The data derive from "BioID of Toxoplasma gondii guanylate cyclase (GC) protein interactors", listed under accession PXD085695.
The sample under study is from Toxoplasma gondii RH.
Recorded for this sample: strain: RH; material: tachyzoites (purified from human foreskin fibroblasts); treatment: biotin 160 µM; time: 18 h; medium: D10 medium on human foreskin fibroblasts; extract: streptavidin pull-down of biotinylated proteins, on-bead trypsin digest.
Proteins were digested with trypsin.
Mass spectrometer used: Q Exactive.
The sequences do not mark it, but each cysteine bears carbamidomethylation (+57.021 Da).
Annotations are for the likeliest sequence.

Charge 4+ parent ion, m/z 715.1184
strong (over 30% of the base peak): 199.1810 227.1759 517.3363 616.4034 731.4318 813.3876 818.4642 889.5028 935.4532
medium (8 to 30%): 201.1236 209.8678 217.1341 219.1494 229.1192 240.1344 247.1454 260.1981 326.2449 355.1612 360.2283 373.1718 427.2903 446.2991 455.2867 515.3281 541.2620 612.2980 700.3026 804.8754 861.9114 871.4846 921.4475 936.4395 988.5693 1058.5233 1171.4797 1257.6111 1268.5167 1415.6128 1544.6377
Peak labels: y2 = 260.20, y4 = 446.30, y5 = 517.34, y6 = 616.40, y7 = 731.43, y8 = 818.46, y9 = 889.50, y10 = 988.57, b2 = 227.18, b3 = 326.24, b4 = 455.29, b14 2+ = 813.39, b15 2+ = 861.91, b16 2+ = 935.45, y9-H2O = 871.48, y23-H2O 2+ = 1257.61, b14-NH3 2+ = 804.88, a2 = 199.18, a4 = 427.29, int VE-CO = 201.12, int FV-CO = 219.15, int VE = 229.12, int FV = 247.15, int VASD = 373.17
Likeliest peptide: LLVEPEKRDDAEDDPFVASDVASVLK
How sure: 99%
PTMs: none
Elemental formula: C125H201N31O45
Calculated mass: 2856.4393 Da
Error: +1.8 ppm
Bonds covered: 13 of 25
From protein: Peroxiredoxin family protein/glutaredoxin,putative (BN1205_033835, A0A125YPC3)
Residues: 256-281
Observed mass: 2856.444 Da